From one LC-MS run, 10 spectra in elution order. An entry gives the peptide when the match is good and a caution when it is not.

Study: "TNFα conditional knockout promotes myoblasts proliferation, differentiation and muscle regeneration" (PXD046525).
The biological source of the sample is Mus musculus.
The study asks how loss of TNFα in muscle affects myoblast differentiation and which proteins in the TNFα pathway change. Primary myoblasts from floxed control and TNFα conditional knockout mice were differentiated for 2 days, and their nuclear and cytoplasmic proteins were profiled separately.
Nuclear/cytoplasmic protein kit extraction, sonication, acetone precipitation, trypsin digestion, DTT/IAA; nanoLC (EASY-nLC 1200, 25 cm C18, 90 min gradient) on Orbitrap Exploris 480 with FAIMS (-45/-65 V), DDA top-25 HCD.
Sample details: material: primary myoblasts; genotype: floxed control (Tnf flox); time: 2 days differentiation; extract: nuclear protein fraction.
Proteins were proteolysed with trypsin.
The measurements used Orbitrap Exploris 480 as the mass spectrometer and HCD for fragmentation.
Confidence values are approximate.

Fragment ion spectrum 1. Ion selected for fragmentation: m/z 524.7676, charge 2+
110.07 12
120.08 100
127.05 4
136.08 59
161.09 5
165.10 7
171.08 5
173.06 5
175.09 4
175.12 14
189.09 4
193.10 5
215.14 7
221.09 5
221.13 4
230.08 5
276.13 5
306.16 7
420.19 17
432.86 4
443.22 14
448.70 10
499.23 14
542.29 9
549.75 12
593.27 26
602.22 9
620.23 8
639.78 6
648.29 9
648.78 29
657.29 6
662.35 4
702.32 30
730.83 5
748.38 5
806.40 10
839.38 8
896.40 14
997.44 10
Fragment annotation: none
Leading candidate: no peptide assigned
A peptide near this m/z would explain some peaks: YGDGGSTFQSTTGHC[+57.0215]VHMR, 4+, precursor 525.23. Ions: y_1 175.12 | b_2 221.09 | y_2 306.16 | y_3 443.22 | y_4 542.29 | y_5 702.32 | y_6 839.38 | y_7 896.40 | y_8 997.44

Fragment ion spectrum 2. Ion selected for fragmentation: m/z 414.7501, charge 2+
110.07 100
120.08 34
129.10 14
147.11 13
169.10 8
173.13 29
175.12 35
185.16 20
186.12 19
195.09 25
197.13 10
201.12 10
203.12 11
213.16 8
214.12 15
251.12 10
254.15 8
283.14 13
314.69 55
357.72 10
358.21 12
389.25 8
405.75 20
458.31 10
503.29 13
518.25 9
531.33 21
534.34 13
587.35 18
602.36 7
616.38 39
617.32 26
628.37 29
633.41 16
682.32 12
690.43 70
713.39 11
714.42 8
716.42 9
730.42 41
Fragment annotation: none
Leading candidate: unidentified

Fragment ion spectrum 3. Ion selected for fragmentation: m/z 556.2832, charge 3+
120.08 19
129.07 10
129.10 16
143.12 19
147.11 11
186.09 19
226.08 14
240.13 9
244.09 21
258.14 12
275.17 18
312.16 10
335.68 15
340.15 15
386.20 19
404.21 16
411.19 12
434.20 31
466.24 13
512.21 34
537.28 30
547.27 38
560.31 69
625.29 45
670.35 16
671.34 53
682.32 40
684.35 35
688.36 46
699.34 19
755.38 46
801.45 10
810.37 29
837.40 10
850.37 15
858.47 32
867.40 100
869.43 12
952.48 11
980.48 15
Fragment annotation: none
Leading candidate: no confident match

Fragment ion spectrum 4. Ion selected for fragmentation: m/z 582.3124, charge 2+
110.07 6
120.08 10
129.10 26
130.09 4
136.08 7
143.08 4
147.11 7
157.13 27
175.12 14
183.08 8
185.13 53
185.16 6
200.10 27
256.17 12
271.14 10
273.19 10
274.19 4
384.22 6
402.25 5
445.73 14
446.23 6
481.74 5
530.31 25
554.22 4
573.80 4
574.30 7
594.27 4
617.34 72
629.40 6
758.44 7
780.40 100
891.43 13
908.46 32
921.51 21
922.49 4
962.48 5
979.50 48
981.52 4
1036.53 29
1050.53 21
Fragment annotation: none
Leading candidate: unassigned

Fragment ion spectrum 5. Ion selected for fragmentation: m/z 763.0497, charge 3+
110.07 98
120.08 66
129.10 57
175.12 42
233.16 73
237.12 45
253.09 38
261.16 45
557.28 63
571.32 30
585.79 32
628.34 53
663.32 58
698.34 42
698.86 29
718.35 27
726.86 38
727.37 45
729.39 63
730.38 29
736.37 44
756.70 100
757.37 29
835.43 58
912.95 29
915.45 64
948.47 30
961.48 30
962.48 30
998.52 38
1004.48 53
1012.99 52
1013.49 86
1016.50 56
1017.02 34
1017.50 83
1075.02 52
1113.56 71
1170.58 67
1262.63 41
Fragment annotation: none
Leading candidate: unassigned

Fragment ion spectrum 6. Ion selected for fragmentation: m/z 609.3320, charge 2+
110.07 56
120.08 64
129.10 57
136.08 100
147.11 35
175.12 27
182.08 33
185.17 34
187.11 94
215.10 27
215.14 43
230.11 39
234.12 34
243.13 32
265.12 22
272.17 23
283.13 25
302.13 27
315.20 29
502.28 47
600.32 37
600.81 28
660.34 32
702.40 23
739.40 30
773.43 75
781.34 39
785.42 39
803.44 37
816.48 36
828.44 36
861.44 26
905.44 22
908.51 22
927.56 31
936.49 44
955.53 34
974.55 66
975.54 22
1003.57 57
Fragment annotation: none
Leading candidate: not identified

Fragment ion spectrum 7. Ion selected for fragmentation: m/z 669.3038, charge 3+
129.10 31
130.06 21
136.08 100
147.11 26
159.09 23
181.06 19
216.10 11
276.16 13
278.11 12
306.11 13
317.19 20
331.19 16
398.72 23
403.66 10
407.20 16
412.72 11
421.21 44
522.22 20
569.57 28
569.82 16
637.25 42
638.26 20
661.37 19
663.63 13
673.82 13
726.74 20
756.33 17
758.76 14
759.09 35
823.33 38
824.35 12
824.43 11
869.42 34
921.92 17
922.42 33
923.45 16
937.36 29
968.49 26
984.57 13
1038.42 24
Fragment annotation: none
Leading candidate: no confident match

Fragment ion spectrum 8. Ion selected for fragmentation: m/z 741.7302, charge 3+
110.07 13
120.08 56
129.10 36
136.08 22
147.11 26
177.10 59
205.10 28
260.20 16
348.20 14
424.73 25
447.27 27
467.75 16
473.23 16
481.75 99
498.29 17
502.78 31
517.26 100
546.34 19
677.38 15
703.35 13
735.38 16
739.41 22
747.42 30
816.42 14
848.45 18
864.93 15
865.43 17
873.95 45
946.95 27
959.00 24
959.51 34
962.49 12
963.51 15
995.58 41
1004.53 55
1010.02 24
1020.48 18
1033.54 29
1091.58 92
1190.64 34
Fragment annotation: none
Leading candidate: unidentified

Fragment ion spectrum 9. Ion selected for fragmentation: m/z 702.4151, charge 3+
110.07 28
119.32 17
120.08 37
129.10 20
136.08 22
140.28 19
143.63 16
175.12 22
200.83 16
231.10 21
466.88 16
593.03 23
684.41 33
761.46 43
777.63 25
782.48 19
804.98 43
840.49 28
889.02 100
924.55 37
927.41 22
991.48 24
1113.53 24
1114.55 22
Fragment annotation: none
Leading candidate: none found

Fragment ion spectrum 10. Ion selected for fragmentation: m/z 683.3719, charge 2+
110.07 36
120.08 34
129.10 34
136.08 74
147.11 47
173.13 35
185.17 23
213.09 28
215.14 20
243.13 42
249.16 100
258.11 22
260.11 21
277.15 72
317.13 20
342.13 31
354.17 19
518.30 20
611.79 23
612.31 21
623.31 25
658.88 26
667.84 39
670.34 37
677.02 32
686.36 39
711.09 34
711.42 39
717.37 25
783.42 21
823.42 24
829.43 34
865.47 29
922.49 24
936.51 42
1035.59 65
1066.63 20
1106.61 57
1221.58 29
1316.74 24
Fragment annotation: none
Leading candidate: no peptide assigned